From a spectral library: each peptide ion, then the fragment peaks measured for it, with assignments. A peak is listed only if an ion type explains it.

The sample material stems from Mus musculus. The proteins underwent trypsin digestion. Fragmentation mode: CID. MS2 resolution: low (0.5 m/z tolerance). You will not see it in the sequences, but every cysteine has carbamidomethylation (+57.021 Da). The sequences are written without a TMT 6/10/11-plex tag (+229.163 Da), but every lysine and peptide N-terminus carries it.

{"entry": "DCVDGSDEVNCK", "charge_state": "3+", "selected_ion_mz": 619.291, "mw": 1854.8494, "mass_to_charge": [268.8,325.7,375.3,376.2,377.1,439.9,536.2,537.2,545.3,554.4,603.6,604.2,605.1,613.4,633.3,650.3,651.3,660.7,719.2,741.0,749.4,863.2,864.2,1107.3,1108.4,1206.4,1207.3], "relInt": [7,33,18,46,10,6,45,13,6,67,100,79,10,32,22,83,25,12,6,63,6,8,6,25,12,11,10], "assignment": ["y2++","y3++","y4++","y1","y1 iso1","y5++","y2","y2 iso1","b8-H2O++","b8++","b9++","b3","b3 iso1","precursor-H2O+++","y3-NH3","y3","y3 iso1","b10++","b4","b11++","y4","b6","b6 iso1","b8","b8 iso1","b9","b9 iso1"]}
Estimated probability: 99%